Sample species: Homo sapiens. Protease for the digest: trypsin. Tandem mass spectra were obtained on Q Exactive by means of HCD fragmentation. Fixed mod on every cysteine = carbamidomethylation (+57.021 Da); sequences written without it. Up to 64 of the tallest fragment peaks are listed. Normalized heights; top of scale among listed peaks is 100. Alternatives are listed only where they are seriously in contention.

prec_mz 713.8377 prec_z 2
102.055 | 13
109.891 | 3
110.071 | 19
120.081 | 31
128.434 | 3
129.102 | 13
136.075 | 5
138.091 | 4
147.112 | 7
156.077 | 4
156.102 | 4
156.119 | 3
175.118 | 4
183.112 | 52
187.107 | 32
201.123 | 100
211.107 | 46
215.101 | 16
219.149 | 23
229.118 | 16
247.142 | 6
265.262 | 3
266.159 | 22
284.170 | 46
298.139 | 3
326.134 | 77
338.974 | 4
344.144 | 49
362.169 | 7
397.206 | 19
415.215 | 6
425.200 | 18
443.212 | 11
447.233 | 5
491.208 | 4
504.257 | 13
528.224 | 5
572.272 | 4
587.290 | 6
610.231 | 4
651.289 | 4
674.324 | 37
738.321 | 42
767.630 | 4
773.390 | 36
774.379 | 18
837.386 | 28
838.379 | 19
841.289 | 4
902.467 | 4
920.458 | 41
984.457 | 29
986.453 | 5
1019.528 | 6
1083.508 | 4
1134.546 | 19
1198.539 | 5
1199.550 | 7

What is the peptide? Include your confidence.
1) EVDVFVSM[+15.9949]GYHK (99%)

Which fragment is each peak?
| m/z | ion |
|---|---|
| 102.06 | a1 |
| 110.07 | H immonium |
| 120.08 | F immonium |
| 129.10 | y1-H2O |
| 136.08 | Y immonium |
| 147.11 | y1 |
| 187.11 | internal-VS |
| 201.12 | a2 |
| 211.11 | b2-H2O |
| 215.10 | internal-VD |
| 219.15 | internal-VF-CO |
| 229.12 | b2 |
| 247.14 | internal-VF |
| 266.16 | y2-H2O |
| 284.17 | y2 |
| 326.13 | b3-H2O |
| 344.14 | b3 |
| 362.17 | internal-DVF |
| 415.22 | a4 |
| 425.20 | b4-H2O |
| 443.21 | b4 |
| 447.23 | y3 |
| 504.26 | y4 |
| 572.27 | b5-H2O |
| 587.29 | y5-CH4SO |
| 651.29 | y5 |
| 674.32 | y6-CH4SO |
| 738.32 | y6 |
| 773.39 | y7-CH4SO |
| 837.39 | y7 |
| 920.46 | y8-CH4SO |
| 984.46 | y8 |
| 1019.53 | y9-CH4SO |
| 1134.55 | y10-CH4SO |
| 1198.54 | y10 |
| 1199.55 | y10 13C |

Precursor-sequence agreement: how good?
The deviation from the calculated m/z of 713.8372 is +0.7 ppm.